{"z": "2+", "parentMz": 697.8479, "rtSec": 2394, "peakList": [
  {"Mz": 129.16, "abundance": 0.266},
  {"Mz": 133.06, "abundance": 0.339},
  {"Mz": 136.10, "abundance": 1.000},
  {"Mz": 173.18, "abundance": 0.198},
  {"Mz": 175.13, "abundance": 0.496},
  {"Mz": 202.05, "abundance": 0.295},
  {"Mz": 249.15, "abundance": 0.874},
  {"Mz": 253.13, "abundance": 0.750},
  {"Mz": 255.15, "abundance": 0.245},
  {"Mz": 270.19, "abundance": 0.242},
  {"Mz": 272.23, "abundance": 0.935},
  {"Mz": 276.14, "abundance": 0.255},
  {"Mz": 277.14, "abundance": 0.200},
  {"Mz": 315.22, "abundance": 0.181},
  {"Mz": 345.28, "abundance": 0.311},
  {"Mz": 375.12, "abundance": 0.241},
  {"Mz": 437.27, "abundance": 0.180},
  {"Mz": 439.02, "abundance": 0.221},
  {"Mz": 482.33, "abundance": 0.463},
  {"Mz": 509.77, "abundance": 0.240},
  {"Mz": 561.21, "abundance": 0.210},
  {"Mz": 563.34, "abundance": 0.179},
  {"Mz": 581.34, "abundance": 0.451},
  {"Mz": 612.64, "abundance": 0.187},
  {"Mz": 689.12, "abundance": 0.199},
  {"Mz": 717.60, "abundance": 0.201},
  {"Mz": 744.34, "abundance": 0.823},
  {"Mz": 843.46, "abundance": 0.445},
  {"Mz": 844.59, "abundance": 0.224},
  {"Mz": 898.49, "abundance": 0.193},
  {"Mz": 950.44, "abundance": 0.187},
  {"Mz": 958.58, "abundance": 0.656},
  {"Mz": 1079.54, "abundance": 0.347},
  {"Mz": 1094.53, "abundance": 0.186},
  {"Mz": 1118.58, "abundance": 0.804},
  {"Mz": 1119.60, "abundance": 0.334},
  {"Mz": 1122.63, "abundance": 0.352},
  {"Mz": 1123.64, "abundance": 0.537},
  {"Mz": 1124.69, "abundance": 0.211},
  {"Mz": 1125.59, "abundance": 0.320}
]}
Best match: LYC[+57.0215]DVYVHAVR, 99%
PTMs: carbamidomethylation on C3 | Calculated monoisotopic mass: 1393.6813 Da | Matched intensity: 52% | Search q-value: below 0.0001 | Protein's organism: Mycolicibacterium smegmatis | Precursor neutral mass: 1393.681 Da | Stretches of unproven order: L1-Y2
Fragment matches:
mz,ion
136.10,Y immonium
175.13,y1
249.15,a2
277.14,b2
345.28,y3
437.27,b3
482.33,y4
561.21,b9^2
563.34,y5-18
581.34,y5
689.12,precursor-18^2
744.34,y6
843.46,y7
844.59,y7 M+1
958.58,y8
1118.58,y9
1119.60,y9 M+1

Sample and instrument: The sample was taken from Mycolicibacterium smegmatis. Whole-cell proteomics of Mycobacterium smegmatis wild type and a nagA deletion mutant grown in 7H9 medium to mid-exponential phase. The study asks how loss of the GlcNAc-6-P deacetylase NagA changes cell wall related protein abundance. The sample: material: whole cells; medium: Middlebrook 7H9; time: mid-exponential phase (OD600 0.8); genotype: wild type. Digest: trypsin. The mass spectrometer used for acquisition was Orbitrap Fusion. MS2 resolution: low (0.5 m/z tolerance).